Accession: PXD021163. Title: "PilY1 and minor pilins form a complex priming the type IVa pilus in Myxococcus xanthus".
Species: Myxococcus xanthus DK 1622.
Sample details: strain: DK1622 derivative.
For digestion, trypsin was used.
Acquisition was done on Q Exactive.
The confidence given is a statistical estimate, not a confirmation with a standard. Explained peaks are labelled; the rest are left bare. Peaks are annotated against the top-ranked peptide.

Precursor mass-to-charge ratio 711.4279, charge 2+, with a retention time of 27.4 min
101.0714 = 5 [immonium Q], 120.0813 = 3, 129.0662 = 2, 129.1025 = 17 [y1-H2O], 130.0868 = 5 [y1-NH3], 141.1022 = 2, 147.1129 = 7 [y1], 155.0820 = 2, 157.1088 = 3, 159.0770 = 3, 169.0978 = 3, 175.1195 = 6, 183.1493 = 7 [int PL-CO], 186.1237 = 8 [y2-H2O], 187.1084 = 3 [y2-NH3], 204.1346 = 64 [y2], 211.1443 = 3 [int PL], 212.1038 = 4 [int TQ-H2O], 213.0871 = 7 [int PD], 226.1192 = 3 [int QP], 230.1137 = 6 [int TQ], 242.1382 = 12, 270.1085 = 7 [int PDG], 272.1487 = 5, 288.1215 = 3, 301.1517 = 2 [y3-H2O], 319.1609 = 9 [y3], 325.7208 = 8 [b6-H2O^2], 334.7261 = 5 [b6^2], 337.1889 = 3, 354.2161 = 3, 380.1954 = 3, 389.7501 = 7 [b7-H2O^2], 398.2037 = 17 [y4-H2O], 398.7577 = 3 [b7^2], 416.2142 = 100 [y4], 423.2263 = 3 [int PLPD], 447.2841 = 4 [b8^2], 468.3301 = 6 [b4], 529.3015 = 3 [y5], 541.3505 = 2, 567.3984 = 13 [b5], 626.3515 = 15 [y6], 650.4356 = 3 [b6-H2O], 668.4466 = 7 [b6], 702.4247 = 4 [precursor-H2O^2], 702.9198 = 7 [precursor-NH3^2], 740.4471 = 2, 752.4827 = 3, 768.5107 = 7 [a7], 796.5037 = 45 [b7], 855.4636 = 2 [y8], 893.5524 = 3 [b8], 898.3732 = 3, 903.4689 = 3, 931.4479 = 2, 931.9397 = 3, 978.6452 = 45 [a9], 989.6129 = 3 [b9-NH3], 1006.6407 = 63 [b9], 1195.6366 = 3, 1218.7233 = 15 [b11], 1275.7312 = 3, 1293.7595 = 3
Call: RLVVVTQPLPDGK (secure, 99%)
PTMs: none
Elemental formula: C64H112N18O18
Mass error: +0.7 ppm
Backbone bonds with an ion: 9 of 12
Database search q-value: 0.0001
Source protein: Lipoprotein (MXAN_6521, Q1CY79)
Order taken from the database: R1-V4